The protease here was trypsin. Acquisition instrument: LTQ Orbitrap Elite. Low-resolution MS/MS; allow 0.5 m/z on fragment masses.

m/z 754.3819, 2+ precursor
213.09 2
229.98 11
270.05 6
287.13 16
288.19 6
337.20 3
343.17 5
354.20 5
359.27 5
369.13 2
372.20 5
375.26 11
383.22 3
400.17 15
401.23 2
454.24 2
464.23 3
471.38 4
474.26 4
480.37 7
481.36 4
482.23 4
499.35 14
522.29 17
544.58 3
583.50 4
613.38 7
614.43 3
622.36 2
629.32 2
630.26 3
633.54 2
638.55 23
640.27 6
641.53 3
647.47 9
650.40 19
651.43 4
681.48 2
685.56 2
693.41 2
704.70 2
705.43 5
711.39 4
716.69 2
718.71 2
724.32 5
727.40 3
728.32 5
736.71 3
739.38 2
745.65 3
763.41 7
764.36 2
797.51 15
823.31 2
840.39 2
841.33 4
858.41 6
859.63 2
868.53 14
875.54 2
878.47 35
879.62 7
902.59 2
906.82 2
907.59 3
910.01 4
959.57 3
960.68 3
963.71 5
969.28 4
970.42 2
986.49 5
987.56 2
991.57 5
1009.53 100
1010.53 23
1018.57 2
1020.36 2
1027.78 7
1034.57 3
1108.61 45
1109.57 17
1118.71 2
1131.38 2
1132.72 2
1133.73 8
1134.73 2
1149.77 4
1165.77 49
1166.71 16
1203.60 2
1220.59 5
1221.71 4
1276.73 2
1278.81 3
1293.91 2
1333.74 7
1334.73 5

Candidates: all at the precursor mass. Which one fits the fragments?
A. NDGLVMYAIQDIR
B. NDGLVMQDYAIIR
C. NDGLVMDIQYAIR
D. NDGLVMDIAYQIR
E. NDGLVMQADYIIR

C
The number of matched b and y ions is 14 for A, 16 for B, 21 for C, 18 for D and 16 for E.

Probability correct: 99%
Peak assignments:
* 213.09 = b2-NH3
* 229.98 = b2
* 270.05 = b3-NH3
* 287.13 = b3
* 288.19 = y2
* 359.27 = y3
* 372.20 = a4
* 383.22 = b4-NH3
* 400.17 = b4
* 401.23 = b4+i
* 499.35 = b5
* 522.29 = y4
* 630.26 = b6
* 650.40 = y5
* 651.43 = y5+i
* 727.40 = b7-H2O
* 728.32 = b7-NH3
* 763.41 = y6
* 764.36 = y6+i
* 840.39 = b8-H2O
* 841.33 = b8-NH3
* 858.41 = b8
* 878.47 = y7
* 879.62 = y7+i
* 986.49 = b9
* 987.56 = b9+i
* 991.57 = y8-H2O
* 1009.53 = y8
* 1010.53 = y8+i
* 1108.61 = y9
* 1109.57 = y9+i
* 1220.59 = b11
* 1278.81 = y11
* 1333.74 = b12
* 1334.73 = b12+i